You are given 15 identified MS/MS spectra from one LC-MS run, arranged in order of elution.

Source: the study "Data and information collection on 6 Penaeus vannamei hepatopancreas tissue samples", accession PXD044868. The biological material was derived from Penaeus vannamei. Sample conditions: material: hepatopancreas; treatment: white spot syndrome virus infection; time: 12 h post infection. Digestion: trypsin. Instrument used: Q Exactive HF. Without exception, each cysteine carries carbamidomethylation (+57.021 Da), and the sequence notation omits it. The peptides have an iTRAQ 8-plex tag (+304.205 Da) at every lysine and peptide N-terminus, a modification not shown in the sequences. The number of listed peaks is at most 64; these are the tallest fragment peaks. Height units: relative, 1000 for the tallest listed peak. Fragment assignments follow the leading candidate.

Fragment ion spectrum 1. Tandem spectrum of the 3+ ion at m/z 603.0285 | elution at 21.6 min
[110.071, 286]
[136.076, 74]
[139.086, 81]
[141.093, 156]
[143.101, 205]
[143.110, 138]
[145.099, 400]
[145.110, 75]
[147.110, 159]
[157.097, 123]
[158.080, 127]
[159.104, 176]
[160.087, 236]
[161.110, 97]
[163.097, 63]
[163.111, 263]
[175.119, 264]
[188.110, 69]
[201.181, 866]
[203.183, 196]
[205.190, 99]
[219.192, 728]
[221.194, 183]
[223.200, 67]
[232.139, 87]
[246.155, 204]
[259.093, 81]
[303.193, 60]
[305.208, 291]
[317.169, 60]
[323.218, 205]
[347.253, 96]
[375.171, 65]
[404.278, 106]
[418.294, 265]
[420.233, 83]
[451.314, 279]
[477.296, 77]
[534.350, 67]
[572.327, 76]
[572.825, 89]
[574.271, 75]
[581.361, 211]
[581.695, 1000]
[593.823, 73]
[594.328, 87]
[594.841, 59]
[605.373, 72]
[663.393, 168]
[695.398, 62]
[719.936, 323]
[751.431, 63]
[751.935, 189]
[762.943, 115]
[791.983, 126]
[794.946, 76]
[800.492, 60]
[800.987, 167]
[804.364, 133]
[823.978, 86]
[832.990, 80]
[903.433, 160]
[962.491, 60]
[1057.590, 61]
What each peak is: 451.314 [y1], 695.398 [y6++], 418.294 [b1], 605.373 [b5++], 581.695 [p-CH4SO+++]
Sequences that fit:
1. ITKEEM[+15.9949]K (prob. 90%)
Modifications: oxidation on M6; Formula: C58[13C]21H139N18[15N]3O23S; Calculated mass: 1806.0689 Da; Precursor mass error: -2.9 ppm; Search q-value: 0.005; Residues whose order the peaks leave open: T2-E5

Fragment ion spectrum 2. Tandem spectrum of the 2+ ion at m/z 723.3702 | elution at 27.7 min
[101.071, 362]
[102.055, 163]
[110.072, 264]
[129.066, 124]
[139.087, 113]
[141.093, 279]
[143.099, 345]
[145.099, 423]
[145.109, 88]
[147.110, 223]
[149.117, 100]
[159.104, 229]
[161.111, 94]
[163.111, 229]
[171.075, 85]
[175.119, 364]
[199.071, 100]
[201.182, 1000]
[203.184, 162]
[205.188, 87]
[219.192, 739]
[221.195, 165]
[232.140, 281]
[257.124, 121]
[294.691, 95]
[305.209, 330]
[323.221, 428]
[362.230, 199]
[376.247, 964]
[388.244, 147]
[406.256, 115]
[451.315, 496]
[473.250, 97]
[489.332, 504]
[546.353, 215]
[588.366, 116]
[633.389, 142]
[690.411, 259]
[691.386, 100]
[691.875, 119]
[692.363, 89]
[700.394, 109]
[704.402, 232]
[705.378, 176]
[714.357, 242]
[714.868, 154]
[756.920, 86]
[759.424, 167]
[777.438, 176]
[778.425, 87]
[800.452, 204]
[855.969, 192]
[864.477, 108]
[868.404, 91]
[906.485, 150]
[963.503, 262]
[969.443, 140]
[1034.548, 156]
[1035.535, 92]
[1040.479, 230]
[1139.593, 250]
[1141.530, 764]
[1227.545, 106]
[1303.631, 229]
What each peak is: 175.119 [y1], 232.140 [y2], 868.404 [y7], 969.443 [y8], 1040.479 [y9], 406.256 [b1], 714.357 [p-H2O++], 102.055 [E immonium]
Sequences that fit:
1. TATYVNMEGR (prob. 90%)
Modifications: only the fixed ones; Formula: C54[13C]7H100N17[15N]O20S; Calculated mass: 1444.7287 Da; Precursor mass error: -2.0 ppm; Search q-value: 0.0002; Residues whose order the peaks leave open: Y4-E8

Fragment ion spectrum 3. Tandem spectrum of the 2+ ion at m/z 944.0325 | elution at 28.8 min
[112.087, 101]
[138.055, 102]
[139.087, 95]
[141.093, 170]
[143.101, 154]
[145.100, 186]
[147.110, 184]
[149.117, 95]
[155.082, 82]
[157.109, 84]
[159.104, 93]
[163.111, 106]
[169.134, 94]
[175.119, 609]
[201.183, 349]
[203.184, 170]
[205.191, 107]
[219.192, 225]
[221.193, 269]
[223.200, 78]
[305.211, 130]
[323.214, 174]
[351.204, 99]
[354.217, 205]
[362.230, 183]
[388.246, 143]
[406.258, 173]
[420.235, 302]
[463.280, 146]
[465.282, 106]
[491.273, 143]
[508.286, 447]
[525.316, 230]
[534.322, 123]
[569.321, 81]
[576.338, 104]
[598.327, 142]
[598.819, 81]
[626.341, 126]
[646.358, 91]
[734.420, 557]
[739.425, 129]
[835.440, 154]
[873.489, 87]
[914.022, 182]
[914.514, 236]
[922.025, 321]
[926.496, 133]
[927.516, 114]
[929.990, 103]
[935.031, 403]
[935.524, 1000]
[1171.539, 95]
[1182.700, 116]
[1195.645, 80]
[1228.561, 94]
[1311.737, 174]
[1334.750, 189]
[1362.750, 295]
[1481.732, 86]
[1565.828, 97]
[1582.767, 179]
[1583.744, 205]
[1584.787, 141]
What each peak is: 175.119 [y1], 525.316 [y5], 1182.700 [y12], 1311.737 [y13], 734.420 [y14++], 420.235 [b1], 576.338 [b2], 646.358 [b9++], 1362.750 [b10], 157.109 [y1-H2O], 354.217 [y3-NH3], 508.286 [y5-NH3], 1334.750 [a10], 935.031 [p-H2O++], 935.524 [p-NH3++], 351.204 [int. PGPV], 112.087 [R-NH3 immonium], 305.211 [intact tag]
Sequences that fit:
1. DRETITVTAAPGPVR (prob. 90%)
Modifications: only the fixed ones; Formula: C74[13C]7H139N24[15N]O26; Calculated mass: 1886.0528 Da; Precursor mass error: -1.3 ppm; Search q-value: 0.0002; Residues whose order the peaks leave open: T4-A9, P11-V14

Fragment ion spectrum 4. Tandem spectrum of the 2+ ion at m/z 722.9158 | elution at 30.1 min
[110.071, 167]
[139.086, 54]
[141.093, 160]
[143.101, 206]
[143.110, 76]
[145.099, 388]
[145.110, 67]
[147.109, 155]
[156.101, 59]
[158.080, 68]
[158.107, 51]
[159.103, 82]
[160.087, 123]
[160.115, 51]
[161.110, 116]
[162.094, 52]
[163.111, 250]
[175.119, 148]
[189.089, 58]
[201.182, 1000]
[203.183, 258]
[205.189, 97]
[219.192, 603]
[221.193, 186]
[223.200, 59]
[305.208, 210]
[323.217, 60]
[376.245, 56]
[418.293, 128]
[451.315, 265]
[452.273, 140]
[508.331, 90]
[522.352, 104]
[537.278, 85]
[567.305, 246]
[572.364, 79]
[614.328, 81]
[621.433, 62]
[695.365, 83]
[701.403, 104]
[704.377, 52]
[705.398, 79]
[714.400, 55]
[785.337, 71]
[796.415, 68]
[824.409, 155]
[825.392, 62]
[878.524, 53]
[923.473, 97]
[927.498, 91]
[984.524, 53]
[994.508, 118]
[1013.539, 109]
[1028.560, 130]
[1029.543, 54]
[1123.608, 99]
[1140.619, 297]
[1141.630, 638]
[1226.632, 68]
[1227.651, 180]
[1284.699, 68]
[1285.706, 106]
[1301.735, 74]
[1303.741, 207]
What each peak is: 451.315 [y1], 522.352 [y2], 878.524 [y5], 452.273 [b1], 567.305 [b2], 695.365 [b3], 824.409 [b4], 923.473 [b5], 994.508 [b6], 796.415 [a4], 714.400 [p-NH3++]
Sequences that fit:
1. FDQEVAK (prob. 90%)
Modifications: only the fixed ones; Formula: C51[13C]14H105N15[15N]2O19; Calculated mass: 1443.8183 Da; Precursor mass error: -0.9 ppm; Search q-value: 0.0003; Residues whose order the peaks leave open: none

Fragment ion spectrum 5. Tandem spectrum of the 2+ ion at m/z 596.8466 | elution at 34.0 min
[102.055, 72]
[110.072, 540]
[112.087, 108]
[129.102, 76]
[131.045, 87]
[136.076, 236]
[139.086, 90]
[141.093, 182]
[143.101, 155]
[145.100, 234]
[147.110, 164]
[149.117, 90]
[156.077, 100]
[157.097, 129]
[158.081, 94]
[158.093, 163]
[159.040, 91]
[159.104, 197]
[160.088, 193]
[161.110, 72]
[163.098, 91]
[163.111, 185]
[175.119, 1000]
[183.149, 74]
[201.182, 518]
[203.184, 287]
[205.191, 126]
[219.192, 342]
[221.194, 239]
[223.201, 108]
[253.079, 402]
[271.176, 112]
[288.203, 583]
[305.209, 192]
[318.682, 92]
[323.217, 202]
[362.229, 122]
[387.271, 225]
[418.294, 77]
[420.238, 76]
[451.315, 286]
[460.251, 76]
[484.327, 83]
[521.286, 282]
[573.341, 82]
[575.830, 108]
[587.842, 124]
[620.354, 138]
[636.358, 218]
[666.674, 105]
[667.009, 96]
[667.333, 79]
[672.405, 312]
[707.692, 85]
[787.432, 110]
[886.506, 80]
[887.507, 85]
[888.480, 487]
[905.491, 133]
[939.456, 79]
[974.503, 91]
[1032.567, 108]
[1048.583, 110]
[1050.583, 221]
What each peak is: 175.119 [y1], 288.203 [y2], 573.341 [y5], 672.405 [y6], 787.432 [y7], 521.286 [b2], 620.354 [b3], 905.491 [b6], 158.093 [y1-NH3], 271.176 [y2-NH3], 587.842 [p-H2O++], 102.055 [E immonium], 112.087 [R-NH3 immonium]
Sequences that fit:
1. TDVVGELR (prob. 98%)
Modifications: only the fixed ones; Formula: C44[13C]7H89N14[15N]O17; Calculated mass: 1191.6766 Da; Precursor mass error: +1.7 ppm; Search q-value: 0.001; Residues whose order the peaks leave open: V4-E6

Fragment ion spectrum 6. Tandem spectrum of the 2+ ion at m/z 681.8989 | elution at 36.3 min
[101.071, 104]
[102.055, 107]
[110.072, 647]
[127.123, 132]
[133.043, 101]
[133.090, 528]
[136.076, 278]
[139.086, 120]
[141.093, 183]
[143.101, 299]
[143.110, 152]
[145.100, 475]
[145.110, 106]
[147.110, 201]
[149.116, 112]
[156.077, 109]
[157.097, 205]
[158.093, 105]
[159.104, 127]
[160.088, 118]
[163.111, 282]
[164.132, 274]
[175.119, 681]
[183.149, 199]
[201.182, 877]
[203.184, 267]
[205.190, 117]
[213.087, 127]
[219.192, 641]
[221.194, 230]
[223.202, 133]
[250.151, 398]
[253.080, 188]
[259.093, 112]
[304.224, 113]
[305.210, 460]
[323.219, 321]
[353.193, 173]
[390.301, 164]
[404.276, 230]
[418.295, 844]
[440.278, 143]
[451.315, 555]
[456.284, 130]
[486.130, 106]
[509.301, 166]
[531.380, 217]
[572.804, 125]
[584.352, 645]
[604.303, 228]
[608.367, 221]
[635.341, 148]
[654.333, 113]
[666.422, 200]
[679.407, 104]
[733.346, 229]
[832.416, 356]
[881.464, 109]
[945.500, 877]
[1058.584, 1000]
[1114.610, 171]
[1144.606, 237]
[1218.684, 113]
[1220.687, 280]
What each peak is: 175.119 [y1], 604.303 [y5], 733.346 [y6], 832.416 [y7], 945.500 [y8], 418.295 [b1], 531.380 [b2], 158.093 [y1-NH3], 390.301 [a1], 101.071 [Q immonium], 102.055 [E immonium], 305.210 [intact tag]
Sequences that fit:
1. ILVETAQER (prob. 99%)
Modifications: only the fixed ones; Formula: C52[13C]7H103N16[15N]O19; Calculated mass: 1361.7821 Da; Precursor mass error: +0.8 ppm; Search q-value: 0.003; Residues whose order the peaks leave open: T5-E8

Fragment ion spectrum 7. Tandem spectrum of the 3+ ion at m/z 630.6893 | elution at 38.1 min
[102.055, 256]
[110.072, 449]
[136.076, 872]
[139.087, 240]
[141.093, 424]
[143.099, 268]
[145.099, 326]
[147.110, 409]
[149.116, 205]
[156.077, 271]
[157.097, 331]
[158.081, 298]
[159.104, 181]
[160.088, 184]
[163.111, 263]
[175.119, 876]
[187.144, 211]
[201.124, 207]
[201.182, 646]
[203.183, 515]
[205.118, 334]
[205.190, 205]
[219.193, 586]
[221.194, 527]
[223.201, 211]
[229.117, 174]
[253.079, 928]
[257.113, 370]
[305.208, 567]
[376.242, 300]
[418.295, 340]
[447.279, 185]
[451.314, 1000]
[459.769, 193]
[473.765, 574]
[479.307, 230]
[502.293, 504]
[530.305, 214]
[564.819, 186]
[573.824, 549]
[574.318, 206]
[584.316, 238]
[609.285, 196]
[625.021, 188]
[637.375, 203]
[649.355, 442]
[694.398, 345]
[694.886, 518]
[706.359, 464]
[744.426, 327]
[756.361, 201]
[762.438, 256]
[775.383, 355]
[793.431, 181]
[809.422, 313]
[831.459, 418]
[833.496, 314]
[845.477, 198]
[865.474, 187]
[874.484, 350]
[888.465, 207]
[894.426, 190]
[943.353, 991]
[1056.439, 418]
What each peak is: 175.119 [y1], 502.293 [y4], 744.426 [y6], 831.459 [y7], 418.295 [b1], 473.765 [b5++], 530.305 [b6++], 573.824 [b7++], 694.886 [b9++], 564.819 [b7-H2O++], 625.021 [p-NH3+++], 102.055 [E immonium]
Sequences that fit:
1. IRNEEISIEVVER (prob. 99%)
Modifications: only the fixed ones; Formula: C74[13C]7H140N23[15N]O27; Calculated mass: 1889.0525 Da; Precursor mass error: -3.4 ppm; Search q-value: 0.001; Residues whose order the peaks leave open: R2-E5, I8-E9, V10-E12

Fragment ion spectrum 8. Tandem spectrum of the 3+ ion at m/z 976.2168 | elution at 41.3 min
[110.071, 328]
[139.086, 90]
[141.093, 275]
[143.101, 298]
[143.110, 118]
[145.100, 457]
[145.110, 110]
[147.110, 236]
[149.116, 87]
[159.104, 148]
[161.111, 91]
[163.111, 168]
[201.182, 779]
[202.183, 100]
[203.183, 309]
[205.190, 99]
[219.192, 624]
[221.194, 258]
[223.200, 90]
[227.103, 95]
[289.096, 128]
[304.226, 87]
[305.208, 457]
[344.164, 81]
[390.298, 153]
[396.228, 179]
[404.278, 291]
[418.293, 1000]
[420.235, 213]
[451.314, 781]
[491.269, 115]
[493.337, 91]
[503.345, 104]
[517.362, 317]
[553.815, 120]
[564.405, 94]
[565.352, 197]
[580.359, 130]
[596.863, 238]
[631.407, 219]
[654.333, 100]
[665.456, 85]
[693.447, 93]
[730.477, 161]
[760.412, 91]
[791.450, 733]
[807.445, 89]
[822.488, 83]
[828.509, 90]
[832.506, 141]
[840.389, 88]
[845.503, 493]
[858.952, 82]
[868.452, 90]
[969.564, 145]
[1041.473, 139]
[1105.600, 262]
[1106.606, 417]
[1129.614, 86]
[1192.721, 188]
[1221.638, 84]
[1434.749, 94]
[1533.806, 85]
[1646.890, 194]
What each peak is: 451.314 [y1], 564.405 [y2], 665.456 [y3], 828.509 [y4], 1192.721 [y8], 596.863 [y8++], 404.278 [b1], 503.345 [b2], 832.506 [b5], 969.564 [b6], 1106.606 [b7], 553.815 [b7++], 760.412 [b11++], 858.952 [b13-H2O++], 110.071 [H immonium]
Sequences that fit:
1. VVSIEHHLQGDSQPPVAYTIK (prob. 99%)
Modifications: only the fixed ones; Formula: C118[13C]14H212N34[15N]2O38; Calculated mass: 2925.6174 Da; Precursor mass error: +3.8 ppm; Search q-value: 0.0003; Residues whose order the peaks leave open: S3-E5, L8-D11, S12-Q13, P14-A17

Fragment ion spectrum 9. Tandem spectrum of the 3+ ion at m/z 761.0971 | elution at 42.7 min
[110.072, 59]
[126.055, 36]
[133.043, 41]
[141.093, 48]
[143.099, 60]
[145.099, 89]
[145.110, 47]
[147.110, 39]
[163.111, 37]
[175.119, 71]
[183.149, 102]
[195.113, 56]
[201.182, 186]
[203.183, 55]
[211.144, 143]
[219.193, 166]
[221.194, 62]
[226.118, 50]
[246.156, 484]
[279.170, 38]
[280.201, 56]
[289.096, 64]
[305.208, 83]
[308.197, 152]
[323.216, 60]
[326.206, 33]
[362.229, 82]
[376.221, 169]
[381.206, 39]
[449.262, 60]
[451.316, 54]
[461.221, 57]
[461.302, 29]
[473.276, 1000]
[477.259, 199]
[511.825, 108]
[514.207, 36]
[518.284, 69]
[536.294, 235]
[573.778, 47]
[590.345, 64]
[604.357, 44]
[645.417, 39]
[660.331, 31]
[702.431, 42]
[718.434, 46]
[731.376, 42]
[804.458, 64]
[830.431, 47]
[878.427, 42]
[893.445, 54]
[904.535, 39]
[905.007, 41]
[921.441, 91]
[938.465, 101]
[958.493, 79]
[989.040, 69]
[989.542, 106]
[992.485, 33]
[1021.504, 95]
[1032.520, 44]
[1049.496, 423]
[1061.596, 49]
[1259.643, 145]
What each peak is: 175.119 [y1], 246.156 [y2], 660.331 [y6], 731.376 [y7], 878.427 [y8], 992.485 [y9], 1259.643 [y12], 362.229 [b1], 477.259 [b2], 590.345 [b3], 511.825 [b4++], 645.417 [b7++], 702.431 [b8++], 449.262 [a2]
Sequences that fit:
1. GDIKPGLNFAADIDAR (prob. 98%)
Modifications: only the fixed ones; Formula: C87[13C]14H165N27[15N]2O30; Calculated mass: 2280.2688 Da; Precursor mass error: +0.3 ppm; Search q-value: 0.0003; Residues whose order the peaks leave open: P5-L7, A11-D14

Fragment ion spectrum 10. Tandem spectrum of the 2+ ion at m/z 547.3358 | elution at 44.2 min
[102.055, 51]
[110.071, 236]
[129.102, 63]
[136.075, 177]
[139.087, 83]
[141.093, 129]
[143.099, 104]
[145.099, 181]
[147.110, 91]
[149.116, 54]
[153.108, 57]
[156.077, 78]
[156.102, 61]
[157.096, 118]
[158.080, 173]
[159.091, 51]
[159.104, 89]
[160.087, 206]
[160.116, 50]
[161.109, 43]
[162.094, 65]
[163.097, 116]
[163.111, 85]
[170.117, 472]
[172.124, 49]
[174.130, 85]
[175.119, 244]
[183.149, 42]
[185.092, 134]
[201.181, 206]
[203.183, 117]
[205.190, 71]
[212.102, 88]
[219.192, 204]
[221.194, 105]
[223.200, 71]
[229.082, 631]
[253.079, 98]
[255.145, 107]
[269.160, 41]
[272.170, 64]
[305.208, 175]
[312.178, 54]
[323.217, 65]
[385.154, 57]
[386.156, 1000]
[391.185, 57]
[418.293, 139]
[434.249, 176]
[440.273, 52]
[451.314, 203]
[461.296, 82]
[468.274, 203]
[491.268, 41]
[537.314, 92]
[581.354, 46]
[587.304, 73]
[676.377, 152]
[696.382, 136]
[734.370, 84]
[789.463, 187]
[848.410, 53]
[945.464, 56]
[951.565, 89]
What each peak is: 175.119 [y1], 272.170 [y2], 676.377 [y6], 418.293 [b1], 255.145 [y2-NH3]
Sequences that fit:
1. ISAFVPR (prob. 85%)
Modifications: only the fixed ones; Formula: C44[13C]7H84N13[15N]O12; Calculated mass: 1092.6598 Da; Precursor mass error: -2.5 ppm; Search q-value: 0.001; Residues whose order the peaks leave open: S2-V5
Likely co-fragmented peptide: YLDPNFFQHR, charge 3, m/z 547.62; its peaks: 312.178 [y2], 587.304 [y4], 696.382 [b3], 734.370 [y5], 848.410 [y6], 945.464 [y7]

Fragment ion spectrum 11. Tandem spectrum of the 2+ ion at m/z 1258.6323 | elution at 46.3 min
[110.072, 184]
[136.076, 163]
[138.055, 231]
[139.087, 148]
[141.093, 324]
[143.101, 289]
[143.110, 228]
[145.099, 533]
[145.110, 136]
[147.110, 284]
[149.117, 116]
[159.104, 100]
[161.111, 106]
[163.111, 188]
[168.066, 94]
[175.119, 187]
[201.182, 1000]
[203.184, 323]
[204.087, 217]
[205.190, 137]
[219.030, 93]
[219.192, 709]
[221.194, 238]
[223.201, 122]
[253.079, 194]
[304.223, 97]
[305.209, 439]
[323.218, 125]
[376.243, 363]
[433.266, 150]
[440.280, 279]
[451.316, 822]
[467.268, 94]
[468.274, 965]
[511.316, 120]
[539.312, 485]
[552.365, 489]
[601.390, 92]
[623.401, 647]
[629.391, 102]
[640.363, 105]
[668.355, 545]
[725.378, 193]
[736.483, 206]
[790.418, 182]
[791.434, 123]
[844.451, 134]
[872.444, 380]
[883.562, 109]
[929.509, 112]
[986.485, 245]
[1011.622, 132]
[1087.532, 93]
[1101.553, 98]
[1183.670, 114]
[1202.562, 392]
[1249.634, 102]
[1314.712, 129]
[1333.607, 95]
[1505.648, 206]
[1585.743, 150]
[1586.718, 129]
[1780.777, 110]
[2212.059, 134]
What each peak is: 451.316 [y1], 552.365 [y2], 623.401 [y3], 736.483 [y4], 883.562 [y5], 1011.622 [y6], 1183.670 [y8], 1314.712 [y9], 468.274 [b1], 539.312 [b2], 668.355 [b3], 725.378 [b4], 872.444 [b5], 986.485 [b6], 1087.532 [b7], 1202.562 [b8], 1333.607 [b9], 1505.648 [b11], 1780.777 [b13], 440.280 [a1], 511.316 [a2], 640.363 [a3], 844.451 [a5], 1249.634 [p-H2O++], 136.076 [Y immonium]
Sequences that fit:
1. YAEGFNTDMGDQFIATK (prob. 99%)
Modifications: only the fixed ones; Formula: C98[13C]14H170N26[15N]2O35S; Calculated mass: 2515.2514 Da; Precursor mass error: -0.6 ppm; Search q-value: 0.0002; Residues whose order the peaks leave open: G10-D11

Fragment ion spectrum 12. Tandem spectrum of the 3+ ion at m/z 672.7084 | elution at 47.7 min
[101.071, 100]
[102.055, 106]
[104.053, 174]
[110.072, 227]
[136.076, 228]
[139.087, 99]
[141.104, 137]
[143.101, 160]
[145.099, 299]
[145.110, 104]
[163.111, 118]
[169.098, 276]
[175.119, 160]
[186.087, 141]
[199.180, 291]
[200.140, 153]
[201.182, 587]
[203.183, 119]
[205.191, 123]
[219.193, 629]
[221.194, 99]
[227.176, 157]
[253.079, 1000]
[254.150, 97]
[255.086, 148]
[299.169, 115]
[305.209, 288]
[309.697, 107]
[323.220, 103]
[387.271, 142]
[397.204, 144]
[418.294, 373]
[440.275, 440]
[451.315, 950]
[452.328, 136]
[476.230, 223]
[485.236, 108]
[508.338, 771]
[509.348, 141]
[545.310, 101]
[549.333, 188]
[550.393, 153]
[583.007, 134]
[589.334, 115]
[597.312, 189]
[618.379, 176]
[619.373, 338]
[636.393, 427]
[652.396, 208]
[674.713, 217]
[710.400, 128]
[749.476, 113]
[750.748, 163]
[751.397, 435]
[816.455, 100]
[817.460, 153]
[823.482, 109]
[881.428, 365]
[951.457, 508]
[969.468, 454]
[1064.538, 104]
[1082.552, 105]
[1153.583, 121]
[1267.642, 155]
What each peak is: 451.315 [y1], 508.338 [y2], 636.393 [y3], 749.476 [y4], 418.294 [b1], 549.333 [b2], 751.397 [b4], 969.468 [b6], 1082.552 [b7], 1153.583 [b8], 1267.642 [b9], 619.373 [y3-NH3], 951.457 [b6-H2O], 1064.538 [b7-H2O], 299.169 [int. IAN], 101.071 [Q immonium], 104.053 [M immonium], 305.209 [intact tag]
Sequences that fit:
1. LMSDMSIANIQGK (prob. 99%)
Modifications: only the fixed ones; Formula: C72[13C]14H150N22[15N]2O26S2; Calculated mass: 2015.1005 Da; Precursor mass error: +1.4 ppm; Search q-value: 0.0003; Residues whose order the peaks leave open: S3-D4, M5-S6

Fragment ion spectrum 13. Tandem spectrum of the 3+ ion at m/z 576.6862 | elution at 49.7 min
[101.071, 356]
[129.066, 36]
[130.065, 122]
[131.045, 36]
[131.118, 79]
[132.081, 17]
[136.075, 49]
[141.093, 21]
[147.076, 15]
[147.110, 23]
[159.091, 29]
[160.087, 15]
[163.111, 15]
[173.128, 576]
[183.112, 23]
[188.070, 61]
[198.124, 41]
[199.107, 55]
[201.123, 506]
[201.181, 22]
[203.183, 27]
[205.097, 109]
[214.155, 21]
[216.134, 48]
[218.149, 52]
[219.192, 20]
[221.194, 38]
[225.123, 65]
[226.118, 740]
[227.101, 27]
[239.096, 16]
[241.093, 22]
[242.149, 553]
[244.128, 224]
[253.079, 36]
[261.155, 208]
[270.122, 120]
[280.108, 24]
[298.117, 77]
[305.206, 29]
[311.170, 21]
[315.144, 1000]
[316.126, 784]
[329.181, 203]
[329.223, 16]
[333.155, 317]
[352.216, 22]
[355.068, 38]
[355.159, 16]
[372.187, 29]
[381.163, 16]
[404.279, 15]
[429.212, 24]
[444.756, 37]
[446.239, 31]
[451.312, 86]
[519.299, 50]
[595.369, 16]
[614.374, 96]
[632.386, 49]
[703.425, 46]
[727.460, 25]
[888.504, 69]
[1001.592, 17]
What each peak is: 451.312 [y1], 614.374 [y2], 727.460 [y3], 404.279 [b1], 519.299 [b2], 632.386 [b3], 703.425 [b4], 888.504 [b6], 1001.592 [b7], 101.071 [Q immonium], 136.075 [Y immonium]
Sequences that fit:
1. VDLAQGLLYK (prob. 90%)
Modifications: only the fixed ones; Formula: C66[13C]14H134N18[15N]2O21; Calculated mass: 1727.0443 Da; Precursor mass error: -4.3 ppm; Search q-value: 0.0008; Residues whose order the peaks leave open: Q5-G6

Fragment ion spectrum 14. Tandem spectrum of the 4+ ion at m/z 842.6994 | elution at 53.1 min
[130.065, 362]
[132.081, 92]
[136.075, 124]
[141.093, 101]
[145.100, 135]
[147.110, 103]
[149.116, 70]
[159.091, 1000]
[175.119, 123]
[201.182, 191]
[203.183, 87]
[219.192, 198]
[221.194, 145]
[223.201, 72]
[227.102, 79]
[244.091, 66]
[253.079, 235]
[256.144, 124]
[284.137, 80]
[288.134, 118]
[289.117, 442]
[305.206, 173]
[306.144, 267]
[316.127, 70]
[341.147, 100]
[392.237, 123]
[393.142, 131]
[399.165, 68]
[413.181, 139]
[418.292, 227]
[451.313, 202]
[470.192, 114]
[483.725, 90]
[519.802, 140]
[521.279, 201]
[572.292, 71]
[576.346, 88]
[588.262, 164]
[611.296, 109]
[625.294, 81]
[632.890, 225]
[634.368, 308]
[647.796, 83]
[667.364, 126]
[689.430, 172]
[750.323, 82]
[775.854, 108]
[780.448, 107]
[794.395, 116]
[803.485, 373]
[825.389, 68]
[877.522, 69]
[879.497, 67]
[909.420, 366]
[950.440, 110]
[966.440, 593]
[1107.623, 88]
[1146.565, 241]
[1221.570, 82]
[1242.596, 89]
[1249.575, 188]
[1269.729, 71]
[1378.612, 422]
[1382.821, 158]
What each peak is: 175.119 [y1], 750.323 [y6], 950.440 [y8], 1146.565 [y10], 519.802 [b4++], 576.346 [b5++], 632.890 [b6++], 689.430 [b7++], 803.485 [b9++], 1242.596 [y22-H2O++]
Sequences that fit:
1. KEGDLILLDFPENEPVSLTSEEER (prob. 90%)
Modifications: only the fixed ones; Formula: C134[13C]14H239N35[15N]2O51; Calculated mass: 3366.7656 Da; Precursor mass error: +0.9 ppm; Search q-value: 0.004; Residues whose order the peaks leave open: K1-D4, L8-D9, F10-E14, P15-V16, S17-L18, T19-E23

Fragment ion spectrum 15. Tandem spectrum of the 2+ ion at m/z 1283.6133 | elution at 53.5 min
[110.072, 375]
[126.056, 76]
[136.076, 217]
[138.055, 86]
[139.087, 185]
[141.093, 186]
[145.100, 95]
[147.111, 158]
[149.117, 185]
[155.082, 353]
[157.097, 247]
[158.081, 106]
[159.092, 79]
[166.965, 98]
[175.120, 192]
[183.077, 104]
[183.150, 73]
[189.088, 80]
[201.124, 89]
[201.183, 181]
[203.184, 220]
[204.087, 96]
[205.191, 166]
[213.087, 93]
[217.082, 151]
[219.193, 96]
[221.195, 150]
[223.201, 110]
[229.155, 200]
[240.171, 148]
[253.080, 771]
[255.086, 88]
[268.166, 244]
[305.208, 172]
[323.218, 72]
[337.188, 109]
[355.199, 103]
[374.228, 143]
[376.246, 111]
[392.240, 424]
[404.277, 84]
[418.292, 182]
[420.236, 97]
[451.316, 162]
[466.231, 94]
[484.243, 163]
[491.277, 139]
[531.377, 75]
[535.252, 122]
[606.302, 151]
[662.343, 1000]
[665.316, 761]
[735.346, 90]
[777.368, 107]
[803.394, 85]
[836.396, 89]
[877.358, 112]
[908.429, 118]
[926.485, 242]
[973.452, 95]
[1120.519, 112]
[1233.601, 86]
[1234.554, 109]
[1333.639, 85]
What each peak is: 175.120 [y1], 662.343 [y5], 777.368 [y6], 1234.554 [y11], 376.246 [b1], 491.277 [b2], 606.302 [b3], 735.346 [b4], 836.396 [b5], 973.452 [b6], 1120.519 [b7], 1233.601 [b8], 110.072 [H immonium], 159.092 [W immonium]
Sequences that fit:
1. ADDETHFLVAVGDDDPWGFR (prob. 99%)
Modifications: only the fixed ones; Formula: C108[13C]7H164N29[15N]O37; Calculated mass: 2565.2079 Da; Precursor mass error: +1.6 ppm; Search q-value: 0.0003; Residues whose order the peaks leave open: A10-D14, P16-F19